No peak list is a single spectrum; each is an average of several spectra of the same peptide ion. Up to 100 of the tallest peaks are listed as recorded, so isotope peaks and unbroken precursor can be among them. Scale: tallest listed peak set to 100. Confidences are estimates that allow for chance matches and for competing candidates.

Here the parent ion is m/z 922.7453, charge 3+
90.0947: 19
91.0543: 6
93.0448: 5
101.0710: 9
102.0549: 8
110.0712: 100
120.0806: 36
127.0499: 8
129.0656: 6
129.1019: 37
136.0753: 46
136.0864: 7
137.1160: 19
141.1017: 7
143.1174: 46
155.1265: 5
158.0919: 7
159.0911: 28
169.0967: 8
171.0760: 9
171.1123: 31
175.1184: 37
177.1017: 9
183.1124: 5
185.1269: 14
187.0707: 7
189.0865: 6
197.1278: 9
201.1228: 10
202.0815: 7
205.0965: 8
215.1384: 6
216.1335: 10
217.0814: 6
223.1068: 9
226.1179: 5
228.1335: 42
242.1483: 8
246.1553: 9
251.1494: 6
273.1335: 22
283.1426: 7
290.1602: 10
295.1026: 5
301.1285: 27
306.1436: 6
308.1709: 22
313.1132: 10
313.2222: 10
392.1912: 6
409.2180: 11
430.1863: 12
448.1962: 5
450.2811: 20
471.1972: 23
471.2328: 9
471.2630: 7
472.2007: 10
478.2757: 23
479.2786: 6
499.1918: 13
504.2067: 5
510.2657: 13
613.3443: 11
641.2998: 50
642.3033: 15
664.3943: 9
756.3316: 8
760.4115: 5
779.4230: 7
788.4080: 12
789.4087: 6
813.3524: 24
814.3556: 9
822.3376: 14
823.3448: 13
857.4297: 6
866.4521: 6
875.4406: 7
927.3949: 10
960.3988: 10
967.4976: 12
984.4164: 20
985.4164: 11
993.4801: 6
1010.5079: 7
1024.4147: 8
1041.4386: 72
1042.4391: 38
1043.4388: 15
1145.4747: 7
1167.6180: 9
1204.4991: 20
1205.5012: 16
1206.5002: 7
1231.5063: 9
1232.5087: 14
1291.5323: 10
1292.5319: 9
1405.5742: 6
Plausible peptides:
1. AVGLHYFSKGN[Deamidated]GENSYGGNGDMTYAR - good
PTMs: deamidation on N11
Order not fixed by the main ion series: A1-V2, L4-H5, Y6-F7, K9-E13
Fragment annotation:
immonium E: 102.05
immonium H: 110.07
immonium F: 120.08
immonium Y: 136.08
a2: 143.12
y1-NH3: 158.09
b2: 171.11
y1: 175.12
int. GE: 187.07
int. NS: 202.08
int. SK: 216.13
b3: 228.13
y2: 246.16
int. LH: 251.15
int. HY-CO: 273.13
int. HY: 301.13
int. GLH: 308.17
y3-NH3: 392.19
y3: 409.22
int. HYF: 448.20
a5: 450.28
int. GLHY: 471.23
b5: 478.28
b5 iso1: 479.28
y4: 510.27
y5: 641.30
y5 iso1: 642.30
y6: 756.33
a7: 760.41
b7: 788.41
b7 iso1: 789.41
y7: 813.35
y7 iso1: 814.36
b8-H2O: 857.43
b8: 875.44
y8: 927.39
y9: 984.42
y9 iso1: 985.42
y10-NH3: 1024.41
y10: 1041.44
y10 iso1: 1042.44
y10 iso2: 1043.44
y11: 1204.50
y11 iso1: 1205.50
y11 iso2: 1206.50
y12: 1291.53
y12 iso1: 1292.53
y13: 1405.57

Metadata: The sample comes from Escherichia coli. Fragmentation | HCD.